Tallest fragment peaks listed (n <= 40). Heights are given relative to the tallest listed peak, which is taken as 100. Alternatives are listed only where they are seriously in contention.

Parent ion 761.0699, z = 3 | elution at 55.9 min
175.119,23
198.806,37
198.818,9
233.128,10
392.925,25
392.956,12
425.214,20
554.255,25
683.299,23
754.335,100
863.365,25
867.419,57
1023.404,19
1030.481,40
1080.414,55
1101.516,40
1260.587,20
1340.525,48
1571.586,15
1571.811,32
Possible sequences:
#1 IIKPVLTQESAAYIAEEYSR, probability 90%
PTMs: none
Elemental formula: C103H165N25O33
Theoretical neutral mass: 2280.2002 Da
Error: -5.4 ppm
Backbone bonds with an ion: 8 of 19
Source protein: DNA replication licensing factor MCM3 (MCM3, A4FUD9)
Protein's organism: Bos taurus
Neutral mass: 2280.188 Da
Order taken from the database: I1-A11, Y18-S19
Assigned peaks: y1 175.119; y3 425.214; y4 554.255; y5 683.299; y6 754.335; y7 867.419; y8 1030.481; y9 1101.516

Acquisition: Taxonomy: Bos taurus. Enzymatic digestion was performed using trypsin. Measurements were performed with Q Exactive as the instrument.